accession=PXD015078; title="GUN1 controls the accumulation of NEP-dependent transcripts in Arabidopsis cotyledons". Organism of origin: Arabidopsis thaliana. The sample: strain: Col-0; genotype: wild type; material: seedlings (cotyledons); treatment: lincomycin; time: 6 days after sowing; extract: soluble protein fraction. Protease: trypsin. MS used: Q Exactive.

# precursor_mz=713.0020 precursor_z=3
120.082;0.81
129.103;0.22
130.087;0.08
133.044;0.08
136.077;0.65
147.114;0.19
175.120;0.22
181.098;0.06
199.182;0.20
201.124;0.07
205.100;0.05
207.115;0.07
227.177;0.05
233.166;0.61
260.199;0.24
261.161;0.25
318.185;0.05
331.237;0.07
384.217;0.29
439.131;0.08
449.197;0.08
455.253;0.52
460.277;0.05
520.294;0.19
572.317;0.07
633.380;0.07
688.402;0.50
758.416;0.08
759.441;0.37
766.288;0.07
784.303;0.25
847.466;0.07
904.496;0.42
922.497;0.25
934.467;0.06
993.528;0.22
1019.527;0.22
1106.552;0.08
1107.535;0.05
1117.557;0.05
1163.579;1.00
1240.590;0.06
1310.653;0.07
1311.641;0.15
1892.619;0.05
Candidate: YC(+57.02)DMTLLSC(+57.02)AYAGTGNVLK
Probability: 99%
Mods: carbamidomethylation on C2 and carbamidomethylation on C9
Mass error: +7.1 ppm
Bonds covered: 9 of 18
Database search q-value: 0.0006
Observed mass: 2135.984 Da
Stretches of unproven order: Y1-D3, M4-L6, S8-C9, G13-V17
Marked peaks: [(136.077, "Imm-Y"), (688.402, "y7"), (904.496, "y9-H2O"), (759.441, "y8"), (784.303, "b6"), (922.497, "y9"), (260.199, "y2"), (129.103, "y1-H2O"), (993.528, "y10"), (147.114, "y1"), (130.087, "y1-NH3"), (133.044, "Imm-C(cam)"), (439.131, "b3"), (766.288, "b6-H2O"), (1240.590, "y12")]